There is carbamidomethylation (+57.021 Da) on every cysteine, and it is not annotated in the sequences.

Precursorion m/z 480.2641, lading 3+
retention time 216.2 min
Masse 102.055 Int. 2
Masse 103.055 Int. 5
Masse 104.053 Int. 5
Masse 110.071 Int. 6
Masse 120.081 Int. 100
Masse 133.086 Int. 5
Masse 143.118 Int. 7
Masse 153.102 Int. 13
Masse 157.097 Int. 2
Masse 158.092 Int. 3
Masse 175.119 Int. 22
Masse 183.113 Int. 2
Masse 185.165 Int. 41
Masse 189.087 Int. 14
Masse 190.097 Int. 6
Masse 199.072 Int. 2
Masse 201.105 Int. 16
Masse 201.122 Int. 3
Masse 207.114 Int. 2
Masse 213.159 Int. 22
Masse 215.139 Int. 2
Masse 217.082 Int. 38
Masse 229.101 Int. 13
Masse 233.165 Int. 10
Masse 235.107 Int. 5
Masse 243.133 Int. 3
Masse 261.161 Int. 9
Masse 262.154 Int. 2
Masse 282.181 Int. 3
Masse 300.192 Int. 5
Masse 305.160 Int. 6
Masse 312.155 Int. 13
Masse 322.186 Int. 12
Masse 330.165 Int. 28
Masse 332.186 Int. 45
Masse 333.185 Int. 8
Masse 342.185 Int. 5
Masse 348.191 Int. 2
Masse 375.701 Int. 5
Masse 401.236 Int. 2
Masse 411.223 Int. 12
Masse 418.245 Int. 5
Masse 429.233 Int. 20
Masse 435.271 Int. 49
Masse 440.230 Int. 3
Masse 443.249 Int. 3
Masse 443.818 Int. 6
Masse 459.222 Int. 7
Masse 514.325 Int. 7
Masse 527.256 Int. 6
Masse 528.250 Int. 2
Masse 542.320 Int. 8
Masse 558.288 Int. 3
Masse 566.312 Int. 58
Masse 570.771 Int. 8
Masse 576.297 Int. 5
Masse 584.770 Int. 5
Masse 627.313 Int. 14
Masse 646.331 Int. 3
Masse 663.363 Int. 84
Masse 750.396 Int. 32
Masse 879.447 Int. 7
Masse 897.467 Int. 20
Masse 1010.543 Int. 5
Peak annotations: 102.06 = E immonium, 104.05 = M immonium, 120.08 = F immonium, 158.09 = y1-NH3, 175.12 = y1, 183.11 = internal-LS-H2O, 185.17 = a2, 189.09 = internal-SE-CO, 199.07 = internal-SE-H2O, 201.11 = internal-PM-CO, 201.12 = internal-LS, 207.11 = internal-FS-CO, 213.16 = b2, 215.14 = internal-EI-CO, 217.08 = internal-SE, 229.10 = internal-PM, 233.17 = internal-IF-CO, 235.11 = internal-FS, 243.13 = internal-EI, 261.16 = internal-IF, 282.18 = b3-H2O, 300.19 = b3, 305.16 = y2-NH3, 312.16 = internal-LSE-H2O, 322.19 = y2, 330.17 = internal-LSE, 332.19 = y5^2, 342.19 = internal-PML, 348.19 = internal-IFS, 375.70 = y6^2, 401.24 = a4, 411.22 = b4-H2O, 418.25 = y3-NH3, 429.23 = b4, 435.27 = y3, 440.23 = y7-H2O^2, 443.25 = internal-LSEI, 514.33 = a5, 542.32 = b5, 566.31 = y4, 646.33 = y5-NH3, 663.36 = y5, 750.40 = y6, 879.45 = y7-H2O, 897.47 = y7, 1010.54 = y8
Interpretation: VLSEIFSPMLFR (very high)
Modified residues: none
Molecular formula: C68H107N15O17S
Intensity explained: 87%
Bond coverage: 10 of 11
From protein: Phosphatidylinositol 3-kinase regulatory subunit alpha (PIK3R1, P27986)
Position in protein: 263-274
Protein's organism: Homo sapiens
Measured neutral mass: 1437.770 Da
Order not shown by the fragments: V1-L2

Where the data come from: The sample comes from Homo sapiens. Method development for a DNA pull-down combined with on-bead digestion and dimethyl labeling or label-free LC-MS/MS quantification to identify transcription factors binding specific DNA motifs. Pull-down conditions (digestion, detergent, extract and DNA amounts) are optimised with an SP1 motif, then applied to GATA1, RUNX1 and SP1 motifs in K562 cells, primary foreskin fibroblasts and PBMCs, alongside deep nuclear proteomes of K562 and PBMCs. Sample conditions: material: peripheral blood mononuclear cell nuclear extract; treatment: none (nuclear proteome); extract: nuclear extract, FASP digest; method: label-free, SAX fractionation; fraction: SAX pH 4. Proteolysis: trypsin. Fragmented using HCD.